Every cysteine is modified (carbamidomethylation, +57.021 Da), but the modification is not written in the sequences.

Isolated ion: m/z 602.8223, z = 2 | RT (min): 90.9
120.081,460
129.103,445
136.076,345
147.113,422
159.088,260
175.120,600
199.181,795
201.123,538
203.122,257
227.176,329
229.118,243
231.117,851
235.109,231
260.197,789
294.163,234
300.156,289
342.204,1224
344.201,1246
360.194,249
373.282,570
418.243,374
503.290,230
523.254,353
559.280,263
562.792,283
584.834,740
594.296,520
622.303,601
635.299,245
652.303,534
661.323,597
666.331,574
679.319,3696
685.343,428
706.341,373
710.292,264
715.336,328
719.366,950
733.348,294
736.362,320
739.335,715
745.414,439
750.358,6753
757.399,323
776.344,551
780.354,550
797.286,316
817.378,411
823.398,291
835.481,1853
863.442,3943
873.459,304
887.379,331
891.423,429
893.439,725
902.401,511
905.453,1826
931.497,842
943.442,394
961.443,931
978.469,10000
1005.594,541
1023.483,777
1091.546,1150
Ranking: {"LLDIAGCSISR": "high"}
Monoisotopic mass: 1203.6282 Da | Precursor mass error: +1.6 ppm | Bonds covered: 7 of 10 | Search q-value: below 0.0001 | Precursor neutral mass: 1203.630 Da | Order taken from the database: C7-S10
Peak labels:
y9	978.47
y7	750.36
y8	863.44
y6	679.32
b3	342.20
y10	1091.55
y9-NH3	961.44
a2	199.18
y5	622.30
y1	175.12
internal-SI	201.12
b2	227.18
internal-DIA	300.16
internal-LD	229.12

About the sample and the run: The study's record names Homo sapiens and Toxoplasma gondii RH. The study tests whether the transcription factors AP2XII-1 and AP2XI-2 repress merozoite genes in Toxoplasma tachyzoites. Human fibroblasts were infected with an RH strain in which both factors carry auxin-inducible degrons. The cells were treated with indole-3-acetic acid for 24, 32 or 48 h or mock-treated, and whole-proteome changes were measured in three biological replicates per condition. The sample: strain: RH AP2XII-1 mAID / AP2XI-2 mAID; material: infected human foreskin fibroblast cells; genotype: AP2XII-1 and AP2XI-2 conditional double knockdown (auxin-inducible degron); treatment: indole-3-acetic acid (AP2 depletion); time: 48 h; medium: DMEM with 10% fetal bovine serum. Peptides were produced with trypsin as the protease. Data were collected on Q Exactive HF.